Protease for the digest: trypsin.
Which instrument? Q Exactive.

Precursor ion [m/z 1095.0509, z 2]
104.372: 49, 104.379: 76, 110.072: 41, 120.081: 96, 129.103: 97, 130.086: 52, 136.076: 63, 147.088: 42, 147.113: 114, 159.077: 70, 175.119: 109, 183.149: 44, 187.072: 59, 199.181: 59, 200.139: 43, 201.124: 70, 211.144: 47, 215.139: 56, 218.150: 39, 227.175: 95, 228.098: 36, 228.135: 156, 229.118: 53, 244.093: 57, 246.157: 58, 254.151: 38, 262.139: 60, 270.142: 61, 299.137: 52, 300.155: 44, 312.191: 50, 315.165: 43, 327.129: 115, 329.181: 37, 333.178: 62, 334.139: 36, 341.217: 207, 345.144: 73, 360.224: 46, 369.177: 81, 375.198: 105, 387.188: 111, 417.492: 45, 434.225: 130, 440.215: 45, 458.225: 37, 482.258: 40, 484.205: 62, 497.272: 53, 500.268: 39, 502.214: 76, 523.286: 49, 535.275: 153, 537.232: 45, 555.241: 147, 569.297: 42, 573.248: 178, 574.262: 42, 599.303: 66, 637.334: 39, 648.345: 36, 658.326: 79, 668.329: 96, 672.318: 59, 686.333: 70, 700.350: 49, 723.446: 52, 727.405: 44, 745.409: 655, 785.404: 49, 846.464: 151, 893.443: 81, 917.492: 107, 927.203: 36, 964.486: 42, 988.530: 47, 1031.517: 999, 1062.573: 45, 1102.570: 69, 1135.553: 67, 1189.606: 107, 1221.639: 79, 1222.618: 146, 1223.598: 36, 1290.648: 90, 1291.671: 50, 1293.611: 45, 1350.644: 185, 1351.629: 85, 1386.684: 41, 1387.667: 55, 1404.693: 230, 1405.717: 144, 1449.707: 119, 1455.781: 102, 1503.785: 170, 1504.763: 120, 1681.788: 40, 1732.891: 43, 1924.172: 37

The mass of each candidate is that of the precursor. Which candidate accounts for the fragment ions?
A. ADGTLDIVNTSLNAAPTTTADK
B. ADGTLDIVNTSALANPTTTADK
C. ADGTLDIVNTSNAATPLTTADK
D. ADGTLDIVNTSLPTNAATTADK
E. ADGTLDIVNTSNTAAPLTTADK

The answer is ADGTLDIVNTSNAATPLTTADK, option C. In terms of matched b and y ions, the counts are 17 for A, 18 for B, 22 for C, 17 for D and 20 for E.

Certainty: high
Annotated peaks: 745.409 = y7, 1404.693 = y14, 573.248 = b6, 1503.785 = y15, 535.275 = y5, 846.464 = y8, 555.241 = b6-H2O, 434.225 = y4, 327.129 = b4-H2O, 147.113 = y1, 387.188 = int(DGTL), 917.492 = y9, 1189.606 = y12, 129.103 = y1-H2O, 668.329 = b7-H2O, 1290.648 = y13, 345.144 = b4, 159.077 = a2, 686.333 = b7, 1102.570 = y11, 599.303 = int(PLTTAD), 333.178 = y3, 270.142 = int(ATP), 262.139 = y2, 187.072 = b2, 244.093 = b3, 1387.667 = y14-NH3, 130.086 = y1-NH3, 312.191 = int(TPL), 785.404 = b8, 988.530 = y10, 440.215 = b5-H2O, 727.405 = y7-H2O, 315.165 = y3-H2O, 964.486 = y19-H2O++, 1386.684 = y14-H2O, 458.225 = b5, 648.345 = y6
Likely co-fragmented peptide: IINITSVVGASGNAGQANYAAAK, 2+, precursor 1095.58. Ions: 218.150 = y2, 227.175 = b2, 341.217 = b3, 360.224 = y4, 523.286 = y5, 637.334 = y6, 893.443 = y9, 1135.553 = y12, 1293.611 = y14, 1350.644 = y15, 1449.707 = y16